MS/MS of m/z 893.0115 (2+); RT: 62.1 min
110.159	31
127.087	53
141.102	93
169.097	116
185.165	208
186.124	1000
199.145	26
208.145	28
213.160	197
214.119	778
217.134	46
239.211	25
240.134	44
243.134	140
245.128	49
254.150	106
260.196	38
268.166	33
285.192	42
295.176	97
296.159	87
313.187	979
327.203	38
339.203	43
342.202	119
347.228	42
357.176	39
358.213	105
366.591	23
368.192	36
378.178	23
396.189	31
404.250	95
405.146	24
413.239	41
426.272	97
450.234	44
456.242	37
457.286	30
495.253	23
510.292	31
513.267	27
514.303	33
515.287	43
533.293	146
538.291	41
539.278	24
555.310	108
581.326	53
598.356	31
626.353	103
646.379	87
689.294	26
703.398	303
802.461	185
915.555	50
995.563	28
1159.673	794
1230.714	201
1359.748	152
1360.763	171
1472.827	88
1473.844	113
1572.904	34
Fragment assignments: y2 +LK = 260.20 | y3 +S = 347.23 | y4 +G = 404.25 | y5 +E = 533.29 | y6 +I = 646.38 | y7 +G = 703.40 | y8 +V = 802.46 | y9 +L = 915.56 | y11 +PF = 1159.67 | y12 +A = 1230.71 | y13 +E = 1359.75 | y14 +L = 1472.83 | b2 +NV = 214.12 | b3 +V = 313.19 | b4 +L = 426.27 | b5 +E = 555.31 | b6 +A = 626.35 | y5-H2O = 515.29 | b3-H2O = 295.18 | b3-NH3 = 296.16 | b5-NH3 = 538.29 | a2 = 186.12 | a3 = 285.19 | a6 = 598.36 | AP-CO internal = 141.10 | AP internal = 169.10 | VL-CO internal = 185.17 | VV internal = 199.15 | VL internal = 213.16 | PF-CO internal = 217.13 | LE internal = 243.13 | PF internal = 245.13 | VLE internal = 342.20 | GIEG internal = 357.18 | PFL internal = 358.21 | VLEA internal = 413.24 | PFLVG internal = 514.30 | y13 iso1 = 1360.76
ID: NVVLEAPFLVGIEGSLK
Match confidence: near certain
Modified residues: none | Elemental formula: C83H137N19O24 | Intensity explained: 87% | Residues the ladder does not order: N1-V2, P7-F8, L16-K17

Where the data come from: The analysed material came from Homo sapiens. MS/MS fragmentation: HCD.